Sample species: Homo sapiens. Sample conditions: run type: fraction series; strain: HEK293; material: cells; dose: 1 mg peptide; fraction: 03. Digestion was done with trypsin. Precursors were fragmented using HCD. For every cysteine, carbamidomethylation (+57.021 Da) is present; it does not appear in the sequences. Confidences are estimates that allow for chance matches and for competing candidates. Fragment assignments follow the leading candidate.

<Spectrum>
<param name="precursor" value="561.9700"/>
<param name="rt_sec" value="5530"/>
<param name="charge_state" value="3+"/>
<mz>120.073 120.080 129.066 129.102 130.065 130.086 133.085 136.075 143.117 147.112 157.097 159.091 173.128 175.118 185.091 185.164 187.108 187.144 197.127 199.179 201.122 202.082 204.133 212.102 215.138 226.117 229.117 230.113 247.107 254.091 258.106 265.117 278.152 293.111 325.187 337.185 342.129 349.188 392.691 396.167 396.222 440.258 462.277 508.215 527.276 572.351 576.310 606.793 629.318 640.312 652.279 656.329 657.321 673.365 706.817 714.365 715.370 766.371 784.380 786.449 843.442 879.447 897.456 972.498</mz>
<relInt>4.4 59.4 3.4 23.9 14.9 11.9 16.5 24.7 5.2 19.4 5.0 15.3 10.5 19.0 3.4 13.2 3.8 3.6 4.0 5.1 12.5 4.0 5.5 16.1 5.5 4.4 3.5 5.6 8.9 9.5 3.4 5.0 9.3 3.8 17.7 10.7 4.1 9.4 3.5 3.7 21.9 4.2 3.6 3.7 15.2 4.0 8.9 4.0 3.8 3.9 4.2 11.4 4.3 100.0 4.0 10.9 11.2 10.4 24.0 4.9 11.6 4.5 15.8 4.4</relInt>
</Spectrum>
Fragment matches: 129.102 [y1-H2O]; 130.086 [y1-NH3]; 147.112 [y1]; 157.097 [a2]; 185.091 [b2]; 278.152 [y2]; 325.187 [int IPN]; 337.185 [y6²⁺]; 349.188 [y3]; 396.222 [int PNLA]; 462.277 [y4]; 527.276 [b5]; 576.310 [y5]; 656.329 [b6]; 673.365 [y6]; 766.371 [b7-H2O]; 784.380 [b7]; 786.449 [y7]; 879.447 [b8-H2O]; 897.456 [b8]
Candidate sequences:
  SPLTQEQLIPNLAMK selected as M+1, probability 90%
Chemical formula: C74H127N19O23S | Calculated monoisotopic mass: 1681.9073 Da | Matched intensity: 47% | Bonds covered: 11 of 14 | From protein: E3 ubiquitin-protein ligase CHIP (STUB1, Q9UNE7) | Protein positions: 273-287 | Residues whose order the peaks leave open: S1-P2, L3-Q5